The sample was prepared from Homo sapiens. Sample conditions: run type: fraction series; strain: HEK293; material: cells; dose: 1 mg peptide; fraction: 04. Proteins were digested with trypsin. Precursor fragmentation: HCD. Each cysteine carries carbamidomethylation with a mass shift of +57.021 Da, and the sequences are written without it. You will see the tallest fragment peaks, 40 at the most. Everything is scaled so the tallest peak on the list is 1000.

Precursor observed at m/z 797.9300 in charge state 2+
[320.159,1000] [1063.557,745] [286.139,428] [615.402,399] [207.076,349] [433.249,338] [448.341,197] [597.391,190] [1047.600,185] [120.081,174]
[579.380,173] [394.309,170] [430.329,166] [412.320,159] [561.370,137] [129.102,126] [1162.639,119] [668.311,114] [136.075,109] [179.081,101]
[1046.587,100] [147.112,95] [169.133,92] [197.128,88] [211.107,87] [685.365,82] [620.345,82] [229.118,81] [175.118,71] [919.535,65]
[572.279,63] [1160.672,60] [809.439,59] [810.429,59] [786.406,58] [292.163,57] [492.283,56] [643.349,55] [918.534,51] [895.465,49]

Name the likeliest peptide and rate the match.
{"[+43.0058]-YLLVPAFQGALTMK": "secure, 99%"}

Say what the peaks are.
147.112 [y1], 492.283 [y4], 620.345 [y6], 895.465 [y8], 1063.557 [y10], 207.076 [b1], 320.159 [b2], 129.102 [y1-H2O], 179.081 [a1], 292.163 [a2], 169.133 [internal VP-CO], 197.128 [internal VP], 572.279 [internal PAFQGA], 120.081 [Imm-F], 136.075 [Imm-Y]

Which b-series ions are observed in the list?
b1 and b2.

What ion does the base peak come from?
m/z 320.159 represents b2, namely the first 2 residues (YL), charge 1+.

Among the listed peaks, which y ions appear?
y1, y4, y6, y8 and y10.

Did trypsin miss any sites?
Missed cleavages: none.